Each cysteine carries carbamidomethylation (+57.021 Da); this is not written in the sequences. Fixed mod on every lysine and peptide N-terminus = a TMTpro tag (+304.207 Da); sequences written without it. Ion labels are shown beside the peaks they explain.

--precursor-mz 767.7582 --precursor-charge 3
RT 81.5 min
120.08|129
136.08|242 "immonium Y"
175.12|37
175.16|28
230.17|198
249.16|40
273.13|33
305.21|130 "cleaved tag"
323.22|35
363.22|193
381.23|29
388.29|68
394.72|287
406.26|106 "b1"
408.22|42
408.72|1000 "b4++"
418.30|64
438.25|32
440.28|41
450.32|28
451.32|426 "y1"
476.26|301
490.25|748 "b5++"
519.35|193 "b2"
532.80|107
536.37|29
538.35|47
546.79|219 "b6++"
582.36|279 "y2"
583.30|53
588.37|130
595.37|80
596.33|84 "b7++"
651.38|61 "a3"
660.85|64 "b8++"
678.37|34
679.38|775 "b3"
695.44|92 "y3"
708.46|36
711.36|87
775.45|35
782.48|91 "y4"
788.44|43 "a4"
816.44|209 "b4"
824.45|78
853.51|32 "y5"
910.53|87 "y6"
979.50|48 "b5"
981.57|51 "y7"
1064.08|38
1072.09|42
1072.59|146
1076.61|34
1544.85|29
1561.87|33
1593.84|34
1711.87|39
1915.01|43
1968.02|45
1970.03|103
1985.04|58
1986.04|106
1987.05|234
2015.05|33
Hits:
1. TICHYIVEAGASLMK, almost certain, 99%
Formula: C90[13C]14H171N21[15N]4O28S2; Calculated mass: 2300.2518 Da; Mass error: +0.4 ppm; Share of listed intensity explained: 60%; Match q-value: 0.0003; Protein: Diacylglycerol kinase zeta (Dgkz, O08560); Organism: Rattus norvegicus; Measured neutral mass: 2300.253 Da

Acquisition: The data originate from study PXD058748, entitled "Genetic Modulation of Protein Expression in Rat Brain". This sample is of Rattus norvegicus origin. Recorded for this sample: material: whole brain. Digestion of the proteins employed trypsin. How were the spectra acquired? On Orbitrap Fusion, using HCD.